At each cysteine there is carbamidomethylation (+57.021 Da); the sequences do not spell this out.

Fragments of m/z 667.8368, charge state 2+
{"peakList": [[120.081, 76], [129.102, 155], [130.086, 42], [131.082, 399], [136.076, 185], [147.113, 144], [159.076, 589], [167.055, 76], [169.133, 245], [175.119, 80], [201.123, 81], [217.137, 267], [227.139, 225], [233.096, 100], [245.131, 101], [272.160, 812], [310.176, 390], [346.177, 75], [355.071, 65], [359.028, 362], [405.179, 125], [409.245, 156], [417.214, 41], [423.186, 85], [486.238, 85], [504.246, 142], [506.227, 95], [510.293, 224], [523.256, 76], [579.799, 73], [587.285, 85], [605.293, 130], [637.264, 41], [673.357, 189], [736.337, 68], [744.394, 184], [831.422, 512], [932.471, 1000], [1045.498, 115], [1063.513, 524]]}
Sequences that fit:
1) SALMTSAYTVYK	99%
Modified residues: none | Elemental formula: C60H95N13O19S | Monoisotopic mass: 1333.6588 Da | Mass error: +0.2 ppm | Explained intensity: 80% | Backbone bonds with an ion: 10 of 11 | Protein match: Subtilisin-like protease SBT1.7 (A0A3Q7FB69) | Protein's organism: Solanum lycopersicum
Matched peaks: y1 = 147.113, y2 = 310.176, y3 = 409.245, y4 = 510.293, y5 = 673.357, y6 = 744.394, y7 = 831.422, y8 = 932.471, y9 = 1063.513, b2 = 159.076, b3 = 272.160, b5 = 504.246, y1-18 = 129.102, y1-17 = 130.086, y9-18 = 1045.498, y9-18^2+ = 523.256, y10-18^2+ = 579.799, b5-18 = 486.238, a2 = 131.082, internal TV = 201.123, internal LM-28 = 217.137, internal MT = 233.096, internal LM = 245.131, internal LMT = 346.177, internal ALMT = 417.214, internal TSAY = 423.186, Y immonium = 136.076

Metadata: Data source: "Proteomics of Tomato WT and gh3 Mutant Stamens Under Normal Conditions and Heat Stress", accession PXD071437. This sample is of Solanum lycopersicum origin. Sample conditions: strain: Micro-Tom; material: stamens from 10 mm floral buds. Peptides were produced with trypsin as the protease. Acquisition was done on Q Exactive.